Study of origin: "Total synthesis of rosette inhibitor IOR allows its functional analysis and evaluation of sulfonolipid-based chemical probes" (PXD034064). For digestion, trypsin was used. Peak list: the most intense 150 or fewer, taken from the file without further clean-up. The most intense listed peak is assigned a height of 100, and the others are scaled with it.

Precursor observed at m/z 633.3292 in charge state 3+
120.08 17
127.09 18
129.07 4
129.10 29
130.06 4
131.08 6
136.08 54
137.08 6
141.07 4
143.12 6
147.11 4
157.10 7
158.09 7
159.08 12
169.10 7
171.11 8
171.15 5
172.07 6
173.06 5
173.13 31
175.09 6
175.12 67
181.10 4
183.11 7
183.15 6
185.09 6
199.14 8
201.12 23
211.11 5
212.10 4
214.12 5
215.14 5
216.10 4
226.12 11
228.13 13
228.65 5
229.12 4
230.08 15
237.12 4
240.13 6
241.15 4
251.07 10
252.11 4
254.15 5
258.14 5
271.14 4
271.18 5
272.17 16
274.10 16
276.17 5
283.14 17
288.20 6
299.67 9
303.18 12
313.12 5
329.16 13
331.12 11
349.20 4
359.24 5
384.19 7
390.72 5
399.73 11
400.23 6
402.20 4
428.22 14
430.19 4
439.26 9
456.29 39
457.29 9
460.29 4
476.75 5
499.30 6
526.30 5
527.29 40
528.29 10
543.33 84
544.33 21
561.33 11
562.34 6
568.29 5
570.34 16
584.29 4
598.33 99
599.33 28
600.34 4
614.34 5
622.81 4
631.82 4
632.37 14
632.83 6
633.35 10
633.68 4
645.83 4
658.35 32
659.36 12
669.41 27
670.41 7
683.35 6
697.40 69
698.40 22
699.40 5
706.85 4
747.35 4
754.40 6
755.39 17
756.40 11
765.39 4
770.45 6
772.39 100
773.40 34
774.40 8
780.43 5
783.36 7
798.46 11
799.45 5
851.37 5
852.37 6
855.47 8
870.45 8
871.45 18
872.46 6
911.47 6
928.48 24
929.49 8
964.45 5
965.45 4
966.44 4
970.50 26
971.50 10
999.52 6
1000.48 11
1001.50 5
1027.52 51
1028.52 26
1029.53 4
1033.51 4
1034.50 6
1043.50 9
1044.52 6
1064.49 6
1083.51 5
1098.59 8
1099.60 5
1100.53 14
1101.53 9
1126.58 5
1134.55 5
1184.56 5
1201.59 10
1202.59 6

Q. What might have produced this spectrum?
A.
* RGDVVAVTGDGVNDSPALR (firm, 99%)

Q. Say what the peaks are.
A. 129.10 int. GV-28 | 131.08 int. TG-28 | 141.07 int. TG-18 | 143.12 int. VA-28 | 157.10 int. GV | 158.09 y1-17 | 159.08 int. TG | 169.10 int. PA | 171.11 int. VA | 171.15 int. VV-28 | 173.06 int. GD | 173.13 int. VT-28 | 175.12 y1 | 183.11 int. VT-18 | 185.09 int. SP | 199.14 int. VV | 201.12 int. VT | 214.12 int. VN | 228.65 y4^2 | 230.08 int. ND | 240.13 int. VTG-18 | 258.14 int. VTG | 271.14 int. GVN | 271.18 y2-17 | 274.10 int. TGD | 288.20 y2 | 299.67 b6^2 | 329.16 b3 | 331.12 int. TGDG | 349.20 b7^2 | 359.24 y3 | 390.72 b8-18^2 | 399.73 b8^2 | 400.23 a4 | 428.22 b4 | 439.26 y4-17 | 456.29 y4 | 457.29 y4+i | 476.75 b10-18^2 | 499.30 a5 | 526.30 y5-17 | 527.29 b5 | 528.29 b5+i | 543.33 y5 | 544.33 y5+i | 570.34 a6 | 598.33 b6 | 599.33 b6+i | 600.34 b6+2i | 658.35 y6 | 659.36 y6+i | 669.41 a7 | 670.41 a7+i | 697.40 b7 | 698.40 b7+i | 699.40 b7+2i | 772.39 y7 | 773.40 y7+i | 774.40 y7+2i | 780.43 b8-18 | 855.47 b9 | 911.47 y9-17 | 928.48 y9 | 929.49 y9+i | 970.50 b10 | 971.50 b10+i | 999.52 a11 | 1027.52 b11 | 1028.52 b11+i | 1029.53 b11+2i | 1043.50 y10 | 1083.51 y11-17 | 1098.59 a12 | 1099.60 a12+i | 1100.53 y11 | 1101.53 y11+i | 1126.58 b12 | 1184.56 y12-17 | 1201.59 y12 | 1202.59 y12+i